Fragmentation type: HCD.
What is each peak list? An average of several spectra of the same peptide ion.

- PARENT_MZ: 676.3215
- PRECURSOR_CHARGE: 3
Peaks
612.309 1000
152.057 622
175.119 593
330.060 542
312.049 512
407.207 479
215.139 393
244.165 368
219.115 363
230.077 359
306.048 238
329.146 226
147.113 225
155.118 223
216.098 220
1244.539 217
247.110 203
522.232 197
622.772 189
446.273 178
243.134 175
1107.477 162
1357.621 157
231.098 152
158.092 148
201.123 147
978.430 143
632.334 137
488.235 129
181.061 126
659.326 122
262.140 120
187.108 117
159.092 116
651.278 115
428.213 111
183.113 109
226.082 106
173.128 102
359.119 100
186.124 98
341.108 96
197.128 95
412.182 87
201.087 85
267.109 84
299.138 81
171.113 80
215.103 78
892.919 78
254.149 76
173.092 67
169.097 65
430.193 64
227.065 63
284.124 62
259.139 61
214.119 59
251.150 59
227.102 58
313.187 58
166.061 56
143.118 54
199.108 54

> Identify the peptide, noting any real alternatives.
IEDNVVIHENNVEN(deam)MTR (0.99)

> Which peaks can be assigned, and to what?
175.12  y1
407.21  y3
522.23  y4
651.28  y5
978.43  y8
1107.48  y9
1244.54  y10
622.77  y10^2
1357.62  y11
892.92  y15^2
243.13  b2
158.09  y1-17
259.14  y2-17
215.14  a2
313.19  internal NVV
329.15  internal DNV
341.11  internal EDN-18
359.12  internal EDN
428.21  internal DNVV

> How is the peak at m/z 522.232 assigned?
m/z 522.232, ion y4, the last 4 residues (NMTR), charge 1+.

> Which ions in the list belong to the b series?
b2.

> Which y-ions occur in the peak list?
y1, y3, y4, y5, y8, y9, y10, y11 and y15.